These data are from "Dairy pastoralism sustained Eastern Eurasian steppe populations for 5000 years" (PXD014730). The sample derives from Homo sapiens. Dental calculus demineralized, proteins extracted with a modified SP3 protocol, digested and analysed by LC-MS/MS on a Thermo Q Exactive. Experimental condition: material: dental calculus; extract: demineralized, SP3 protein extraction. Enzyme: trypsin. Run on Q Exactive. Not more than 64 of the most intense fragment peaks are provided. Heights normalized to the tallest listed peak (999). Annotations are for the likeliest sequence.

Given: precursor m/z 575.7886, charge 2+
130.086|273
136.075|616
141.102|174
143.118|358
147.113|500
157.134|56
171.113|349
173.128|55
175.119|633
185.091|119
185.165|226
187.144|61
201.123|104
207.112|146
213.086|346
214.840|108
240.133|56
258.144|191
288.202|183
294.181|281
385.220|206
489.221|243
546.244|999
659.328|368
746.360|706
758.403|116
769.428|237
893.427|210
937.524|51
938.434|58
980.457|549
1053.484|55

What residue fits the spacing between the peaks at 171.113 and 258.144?
Gap 87.031: serine (S), residue mass 87.032.

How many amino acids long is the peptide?
Peptide length = 11 residues.

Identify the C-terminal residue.
Arginine, i.e. R.

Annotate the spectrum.
a2 = 143.12, b2 = 171.11, SL-28 internal = 173.13, y1 = 175.12, SL internal = 201.12, b3-18 = 240.13, b3 = 258.14, y4 = 489.22, y5 = 546.24, y6 = 659.33, y7 = 746.36, y8 = 893.43, y9 = 980.46

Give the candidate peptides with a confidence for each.
1. VASFSLGPC[Carbamidomethyl]GR (0.99)

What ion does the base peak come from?
The ion at m/z 546.244 is y5, corresponding to the last 5 residues (GPCGR), charge 1+.

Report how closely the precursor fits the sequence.
The mass error is +2.2 ppm, as the calculated m/z is 575.7873.

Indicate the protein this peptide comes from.
Azurocidin (AZU1, P20160), residues 214 to 224.